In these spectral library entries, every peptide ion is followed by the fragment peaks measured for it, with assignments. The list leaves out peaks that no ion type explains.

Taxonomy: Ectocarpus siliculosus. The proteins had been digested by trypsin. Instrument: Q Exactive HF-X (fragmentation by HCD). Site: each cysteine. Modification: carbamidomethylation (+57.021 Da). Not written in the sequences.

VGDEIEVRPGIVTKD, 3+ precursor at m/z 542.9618
```text
picco 129.103: 100 a2
picco 157.097: 19 b2
picco 262.140: 22 y2
picco 272.125: 12 b3
picco 302.098: 18 internal GDE
picco 363.187: 15 y3
picco 492.798: 8 y9(2+)
picco 557.316: 12 y10(2+)
picco 613.861: 12 y11(2+)
picco 678.381: 9 y12(2+)
picco 735.900: 9 y13(2+)
picco 764.405: 38 y14(2+)
picco 1113.624: 7 y10
picco 1165.623: 12 b11
```
Conf.: very high, 99%